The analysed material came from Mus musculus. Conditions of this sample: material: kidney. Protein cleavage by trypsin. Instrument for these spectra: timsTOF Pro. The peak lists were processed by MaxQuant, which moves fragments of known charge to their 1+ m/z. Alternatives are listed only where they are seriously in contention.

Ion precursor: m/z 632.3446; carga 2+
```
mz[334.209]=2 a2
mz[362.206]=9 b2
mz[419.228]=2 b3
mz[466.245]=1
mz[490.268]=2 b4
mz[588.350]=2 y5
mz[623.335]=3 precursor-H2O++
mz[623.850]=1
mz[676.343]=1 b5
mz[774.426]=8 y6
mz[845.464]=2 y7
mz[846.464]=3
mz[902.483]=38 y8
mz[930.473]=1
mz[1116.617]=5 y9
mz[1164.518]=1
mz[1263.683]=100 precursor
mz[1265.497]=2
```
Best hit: FK(hib)GAWSNVLR
Match probability: 90%
Other contenders: none
Modified residues: hydroxyisobutyrylation on K2; Chemical formula: C59H90N16O15; Mass error: -2.0 ppm; Cleavages seen: 5 of 9; Precursor neutral mass: 1262.675 Da; Order not shown by the fragments: S6-R10